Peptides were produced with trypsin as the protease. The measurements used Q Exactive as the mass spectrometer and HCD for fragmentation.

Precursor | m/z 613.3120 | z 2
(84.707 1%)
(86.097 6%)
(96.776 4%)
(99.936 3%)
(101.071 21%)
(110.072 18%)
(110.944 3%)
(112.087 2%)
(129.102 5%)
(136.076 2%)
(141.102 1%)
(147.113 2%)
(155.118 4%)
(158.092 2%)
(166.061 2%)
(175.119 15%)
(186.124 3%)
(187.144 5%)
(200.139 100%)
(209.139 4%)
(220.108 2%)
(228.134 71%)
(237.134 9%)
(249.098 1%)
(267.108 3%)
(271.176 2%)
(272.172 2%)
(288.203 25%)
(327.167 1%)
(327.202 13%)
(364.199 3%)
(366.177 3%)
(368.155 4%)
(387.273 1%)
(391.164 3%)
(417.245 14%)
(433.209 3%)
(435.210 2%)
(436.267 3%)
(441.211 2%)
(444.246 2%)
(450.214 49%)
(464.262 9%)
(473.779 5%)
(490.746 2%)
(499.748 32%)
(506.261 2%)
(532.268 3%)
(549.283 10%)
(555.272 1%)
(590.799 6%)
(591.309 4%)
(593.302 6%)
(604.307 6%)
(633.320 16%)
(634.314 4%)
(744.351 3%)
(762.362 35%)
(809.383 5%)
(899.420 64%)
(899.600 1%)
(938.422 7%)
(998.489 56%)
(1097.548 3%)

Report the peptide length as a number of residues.
It contains 10 residues.

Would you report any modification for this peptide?
Modified: yes (carbamidomethylation on the N-terminus).

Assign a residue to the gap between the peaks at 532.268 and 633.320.
A difference of 101.052 is observed; it matches threonine (T), residue mass 101.048.

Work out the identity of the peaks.
y1 +R = 175.12, y2 +L = 288.20, y3 +E = 417.25, y4 +D = 532.27, y5 +T = 633.32, y6 +E = 762.36, y7 +H = 899.42, y7++ = 450.21, y8 +V = 998.49, y8++ = 499.75, y9 +V = 1097.55, y9++ = 549.28, b2 +[+57.0215]-AV = 228.13, b3 +V = 327.20, b4 +H = 464.26, b5 +E = 593.30, b7 +TD = 809.38, b8 +E = 938.42, y1-NH3 = 158.09, y2-NH3 = 271.18, y6-H2O = 744.35, y7-H2O++ = 441.21, y8-H2O++ = 490.75, a1 = 101.07, a2 = 200.14, a4 = 436.27, precursor-H2O++ = 604.31, int VH-CO = 209.14, int VH = 237.13, int HE-H2O = 249.10, int HE = 267.11, int VHE = 366.18, int HET = 368.16, imm L/I = 86.10, imm H = 110.07, imm R-NH3 = 112.09

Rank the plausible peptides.
#1 [+57.0215]-AVVHETDELR | fairly confident

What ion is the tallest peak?
The peak at m/z 200.139 is a2: the first 2 residues (AV), charge 1+, minus CO.

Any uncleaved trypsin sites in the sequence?
Zero.

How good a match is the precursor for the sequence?
Since the calculated m/z is 613.3122, the error works out to -0.3 ppm.

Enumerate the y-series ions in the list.
y1, y2, y3, y4, y5, y6, y7, y8 and y9.